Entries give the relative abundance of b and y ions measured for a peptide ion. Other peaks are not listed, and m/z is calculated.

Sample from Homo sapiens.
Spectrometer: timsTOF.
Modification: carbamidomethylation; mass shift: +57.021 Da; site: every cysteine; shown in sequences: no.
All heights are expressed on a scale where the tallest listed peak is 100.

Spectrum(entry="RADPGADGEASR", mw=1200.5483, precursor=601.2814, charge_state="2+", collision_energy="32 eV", x=[343.172, 519.252, 683.311, 705.316, 740.332, 762.338, 859.390, 869.375, 974.417], int=[72, 57, 40, 60, 68, 77, 100, 61, 41], label=["b3+", "y5+", "b7+", "y7+", "b8+", "y8+", "y9+", "b9+", "y10+"])

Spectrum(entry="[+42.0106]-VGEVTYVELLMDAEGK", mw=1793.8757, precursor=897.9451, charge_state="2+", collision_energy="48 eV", x=[199.108, 333.177, 404.214, 427.219, 519.241, 650.281, 691.330, 763.365, 790.398, 876.450, 919.441, 1005.492, 1032.525, 1104.561, 1145.609, 1267.624, 1368.672, 1467.740], int=[34, 31, 81, 61, 32, 100, 33, 83, 47, 64, 19, 77, 49, 21, 20, 29, 12, 12], label=["b2+", "y3+", "y4+", "b4+", "y5+", "y6+", "b6+", "y7+", "b7+", "y8+", "b8+", "y9+", "b9+", "y10+", "b10+", "y11+", "y12+", "y13+"])

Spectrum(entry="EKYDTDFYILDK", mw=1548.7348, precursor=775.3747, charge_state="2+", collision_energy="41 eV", x=[258.145, 262.140, 375.224, 421.208, 488.308, 536.235, 637.283, 651.371, 752.310, 798.440, 899.378, 913.467, 1014.514, 1062.442, 1129.541, 1175.526, 1288.610, 1292.604, 1420.699], int=[84, 12, 100, 36, 32, 47, 33, 46, 33, 42, 26, 32, 47, 29, 63, 24, 10, 6, 13], label=["b2+", "y2+", "y3+", "b3+", "y4+", "b4+", "b5+", "y5+", "b6+", "y6+", "b7+", "y7+", "y8+", "b8+", "y9+", "b9+", "b10+", "y10+", "y11+"])

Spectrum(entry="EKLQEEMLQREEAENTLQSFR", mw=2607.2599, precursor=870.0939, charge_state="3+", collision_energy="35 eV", x=[371.229, 409.219, 499.287, 537.278, 628.330, 643.332, 707.853, 740.363, 751.410, 757.373, 772.375, 804.392, 860.934, 865.453, 872.415, 888.413, 926.455, 979.960, 990.976, 994.495, 1001.497, 1055.497, 1065.532, 1119.526, 1176.068], int=[39, 71, 52, 47, 21, 52, 55, 20, 52, 9, 54, 91, 70, 43, 57, 68, 49, 35, 42, 60, 31, 35, 26, 82, 100], label=["b3+", "y3+", "b4+", "y4+", "b5+", "b10++", "b11++", "y12++", "y6+", "b6+", "b12++", "y13++", "y14++", "y7+", "b14++", "b7+", "y15++", "b16++", "y16++", "y8+", "b8+", "y17++", "y9+", "y18++", "y19++"])

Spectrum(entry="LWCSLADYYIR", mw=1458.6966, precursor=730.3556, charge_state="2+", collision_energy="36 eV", x=[300.171, 451.266, 460.201, 547.233, 614.330, 660.317, 729.357, 731.354, 800.394, 913.478, 1000.510, 1160.541], int=[61, 50, 8, 37, 97, 7, 40, 51, 72, 68, 100, 88], label=["b2+", "y3+", "b3+", "b4+", "y4+", "b5+", "y5+", "b6+", "y6+", "y7+", "y8+", "y9+"])

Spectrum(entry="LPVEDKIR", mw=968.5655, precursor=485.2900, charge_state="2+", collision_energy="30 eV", x=[310.213, 416.298, 531.325, 660.367, 682.377, 759.436, 856.489], int=[40, 54, 23, 47, 17, 100, 30], label=["b3+", "y3+", "y4+", "y5+", "b6+", "y6+", "y7+"])

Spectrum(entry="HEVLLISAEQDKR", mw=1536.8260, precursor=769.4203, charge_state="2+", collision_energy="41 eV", x=[267.109, 303.214, 366.177, 418.241, 479.261, 546.299, 592.345, 675.342, 705.429, 746.379, 792.461, 833.411, 946.495, 1059.579, 1172.663, 1271.732, 1400.774], int=[16, 18, 100, 4, 25, 20, 38, 13, 20, 30, 9, 59, 71, 15, 20, 11, 12], label=["b2+", "y2+", "b3+", "y3+", "b4+", "y4+", "b5+", "y5+", "b6+", "y6+", "b7+", "y7+", "y8+", "y9+", "y10+", "y11+", "y12+"])

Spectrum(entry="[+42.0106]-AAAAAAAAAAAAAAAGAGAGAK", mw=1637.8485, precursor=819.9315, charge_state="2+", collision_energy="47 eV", x=[256.129, 815.437, 1028.548, 1099.585, 1170.623, 1241.660, 1312.697], int=[93, 100, 40, 81, 45, 40, 94], label=["b3+", "y11+", "y14+", "y15+", "y16+", "y17+", "y18+"])

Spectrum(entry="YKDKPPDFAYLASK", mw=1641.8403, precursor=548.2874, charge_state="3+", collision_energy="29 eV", x=[234.145, 292.166, 418.266, 506.261, 531.766, 554.787, 581.329, 618.835, 632.340, 652.366, 740.396, 799.435, 914.462, 1011.515, 1062.526, 1108.567], int=[48, 49, 31, 51, 63, 68, 39, 100, 31, 30, 35, 30, 28, 15, 26, 27], label=["y2+", "b2+", "y4+", "y9++", "b9++", "y10++", "y5+", "y11++", "b5+", "y6+", "y13++", "y7+", "y8+", "y9+", "b9+", "y10+"])

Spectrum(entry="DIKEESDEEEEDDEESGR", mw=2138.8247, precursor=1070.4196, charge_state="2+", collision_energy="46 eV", x=[615.298, 702.330, 807.312, 936.354, 1065.397, 1075.443], int=[63, 93, 100, 59, 87, 11], label=["b5+", "b6+", "y7+", "y8+", "y9+", "b9+"])

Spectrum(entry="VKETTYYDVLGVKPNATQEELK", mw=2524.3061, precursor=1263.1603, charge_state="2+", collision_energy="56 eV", x=[722.372, 747.388, 932.468, 1000.462, 1029.521, 1157.616, 1212.615, 1269.636], int=[100, 7, 63, 40, 39, 37, 8, 30], label=["b6+", "y6+", "y8+", "b8+", "y9+", "y10+", "b10+", "b11+"])

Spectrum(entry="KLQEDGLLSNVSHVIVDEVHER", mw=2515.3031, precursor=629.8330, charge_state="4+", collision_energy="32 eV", x=[370.245, 441.220, 540.289, 614.314, 616.823, 660.339, 669.331, 671.336, 709.873, 711.373, 766.894, 784.358, 784.420, 810.410, 883.427, 897.504, 924.497, 996.511, 1095.579], int=[39, 54, 63, 49, 40, 47, 89, 55, 54, 63, 100, 34, 34, 50, 34, 60, 42, 70, 26], label=["b3+", "y3+", "y4+", "b5+", "y10++", "y11++", "y5+", "b6+", "y12++", "b13++", "y13++", "y6+", "b7+", "y14++", "y7+", "b8+", "b17++", "y8+", "y9+"])

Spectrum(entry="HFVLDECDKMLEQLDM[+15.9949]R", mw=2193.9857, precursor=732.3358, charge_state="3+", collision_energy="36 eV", x=[285.135, 322.154, 437.181, 497.287, 612.314, 638.278, 678.324, 727.825, 741.357, 759.342, 792.347, 823.371, 879.913, 901.387, 920.451, 955.936, 1016.414, 1029.471, 1051.491], int=[48, 54, 43, 46, 32, 44, 36, 37, 44, 60, 6, 50, 40, 19, 7, 100, 31, 52, 21], label=["b2+", "y2+", "y3+", "b4+", "b5+", "b10++", "y5+", "y11++", "b6+", "b12++", "y12++", "b13++", "b14++", "b7+", "y7+", "y15++", "b8+", "y16++", "y8+"])

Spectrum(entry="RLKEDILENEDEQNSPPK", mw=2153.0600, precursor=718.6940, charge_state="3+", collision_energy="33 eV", x=[542.293, 642.357, 670.352, 755.441, 868.525, 907.432, 997.568, 1157.507], int=[67, 98, 62, 100, 56, 36, 66, 49], label=["y5+", "b5+", "y6+", "b6+", "b7+", "b15++", "b8+", "y10+"])